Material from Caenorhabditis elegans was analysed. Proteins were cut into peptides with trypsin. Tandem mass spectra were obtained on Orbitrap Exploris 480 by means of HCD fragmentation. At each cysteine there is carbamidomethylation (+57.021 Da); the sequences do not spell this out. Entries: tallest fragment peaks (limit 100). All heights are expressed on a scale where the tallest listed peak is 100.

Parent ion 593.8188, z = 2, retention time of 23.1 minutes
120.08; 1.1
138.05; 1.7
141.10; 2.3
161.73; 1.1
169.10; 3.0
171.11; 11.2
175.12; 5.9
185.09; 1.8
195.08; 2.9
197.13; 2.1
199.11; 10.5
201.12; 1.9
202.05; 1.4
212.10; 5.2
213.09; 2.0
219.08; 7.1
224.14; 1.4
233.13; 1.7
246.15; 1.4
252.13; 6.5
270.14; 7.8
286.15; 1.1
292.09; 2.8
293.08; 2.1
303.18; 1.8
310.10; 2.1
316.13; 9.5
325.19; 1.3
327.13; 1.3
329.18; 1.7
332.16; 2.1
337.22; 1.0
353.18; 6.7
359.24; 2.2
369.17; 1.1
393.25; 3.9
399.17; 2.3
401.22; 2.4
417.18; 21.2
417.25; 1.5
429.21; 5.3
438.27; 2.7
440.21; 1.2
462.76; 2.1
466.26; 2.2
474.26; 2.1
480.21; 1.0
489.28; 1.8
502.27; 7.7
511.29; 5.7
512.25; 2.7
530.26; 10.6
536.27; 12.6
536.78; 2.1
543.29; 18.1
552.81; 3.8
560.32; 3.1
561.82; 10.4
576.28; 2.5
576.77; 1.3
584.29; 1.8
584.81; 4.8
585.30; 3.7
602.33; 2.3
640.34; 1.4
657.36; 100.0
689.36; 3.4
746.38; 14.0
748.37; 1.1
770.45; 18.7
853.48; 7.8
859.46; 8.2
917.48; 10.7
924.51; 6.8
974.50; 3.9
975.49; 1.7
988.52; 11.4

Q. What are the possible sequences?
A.
  TPAM[Oxidation]IPASVQR	confident, 99%

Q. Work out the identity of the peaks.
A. 141.10 is internal-PA-CO; 169.10 is internal-PA; 171.11 is a2; 175.12 is y1; 199.11 is b2; 219.08 is internal-AM[Oxidation]; 252.13 is b3-H2O; 270.14 is b3; 303.18 is y2; 316.13 is internal-PAM[Oxidation]; 329.18 is y6^2; 332.16 is internal-AM[Oxidation]I; 353.18 is b4-CH4SO; 399.17 is b4-H2O; 417.18 is b4; 429.21 is internal-PAM[Oxidation]I; 466.26 is b5-CH4SO; 489.28 is y4; 502.27 is a5; 511.29 is y10-CH4SO^2; 512.25 is b5-H2O; 530.26 is b5; 543.29 is y10^2; 560.32 is y5; 561.82 is parent-CH4SO^2; 584.81 is parent-H2O^2; 585.30 is parent-NH3^2; 640.34 is y6-NH3; 657.36 is y6; 770.45 is y7; 853.48 is y8-CH4SO; 917.48 is y8; 988.52 is y9